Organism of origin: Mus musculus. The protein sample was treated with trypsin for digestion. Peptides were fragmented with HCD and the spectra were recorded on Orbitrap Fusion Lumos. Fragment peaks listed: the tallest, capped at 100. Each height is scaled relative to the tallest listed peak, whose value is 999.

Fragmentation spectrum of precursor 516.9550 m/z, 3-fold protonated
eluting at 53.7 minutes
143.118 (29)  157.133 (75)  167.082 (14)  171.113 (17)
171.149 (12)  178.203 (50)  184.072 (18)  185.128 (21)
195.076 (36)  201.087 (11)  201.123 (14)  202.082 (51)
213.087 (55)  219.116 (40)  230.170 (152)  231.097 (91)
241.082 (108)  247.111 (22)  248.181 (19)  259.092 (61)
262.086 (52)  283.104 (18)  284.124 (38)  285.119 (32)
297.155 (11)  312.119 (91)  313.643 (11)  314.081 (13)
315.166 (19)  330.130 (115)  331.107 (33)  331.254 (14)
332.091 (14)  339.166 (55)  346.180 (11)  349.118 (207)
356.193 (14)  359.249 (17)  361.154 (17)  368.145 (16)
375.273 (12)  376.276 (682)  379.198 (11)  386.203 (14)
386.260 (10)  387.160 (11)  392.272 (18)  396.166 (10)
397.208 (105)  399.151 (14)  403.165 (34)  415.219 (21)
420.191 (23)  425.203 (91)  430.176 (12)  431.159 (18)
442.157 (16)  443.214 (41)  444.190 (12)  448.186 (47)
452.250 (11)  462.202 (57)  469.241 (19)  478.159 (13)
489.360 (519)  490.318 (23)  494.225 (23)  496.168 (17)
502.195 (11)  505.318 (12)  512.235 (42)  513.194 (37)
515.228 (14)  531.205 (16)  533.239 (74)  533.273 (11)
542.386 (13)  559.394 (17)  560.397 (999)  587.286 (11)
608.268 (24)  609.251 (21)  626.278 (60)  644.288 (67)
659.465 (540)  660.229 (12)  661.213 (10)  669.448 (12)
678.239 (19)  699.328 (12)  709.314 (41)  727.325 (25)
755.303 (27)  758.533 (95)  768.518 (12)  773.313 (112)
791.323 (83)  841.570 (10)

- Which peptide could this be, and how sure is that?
  EEAISNM[+15.9949]VVALK[+229.1629] (confidence 99%)

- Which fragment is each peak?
  - y1, 376.276
- y2, 489.360
- y3, 560.397
- y4, 659.465
- y5, 758.533
- b2, 259.092
- b3, 330.130
- b4, 443.214
- b6, 644.288
- b7, 791.323
- y1-NH3, 359.249
- y3-H2O, 542.386
- y6-CH4SO, 841.570
- b2-H2O, 241.082
- b3-H2O, 312.119
- b4-H2O, 425.203
- b5-H2O, 512.235
- b6-H2O, 626.278
- b7-CH4SO, 727.325
- b7-H2O, 773.313
- a2, 231.097
- a4, 415.219
- internal VA-CO, 143.118
- internal AI-CO, 157.133
- internal VA, 171.113
- internal SN-H2O, 184.072
- internal AI, 185.128
- internal EA, 201.087
- internal IS, 201.123
- internal SN, 202.082
- internal M[+15.9949]V-CO, 219.116
- internal M[+15.9949]V, 247.111
- internal NM[+15.9949], 262.086
- internal ISN-H2O, 297.155
- internal ISN, 315.166
- internal SNM[+15.9949]-H2O, 331.107
- internal M[+15.9949]VV, 346.180
- internal SNM[+15.9949], 349.118
- internal NM[+15.9949]V, 361.154
- internal AISN, 386.203
- internal SNM[+15.9949]V, 448.186
- internal ISNM[+15.9949], 462.202
- cleaved tag, 230.170

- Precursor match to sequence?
  A theoretical m/z of 516.9550 puts the error at 0.0 ppm.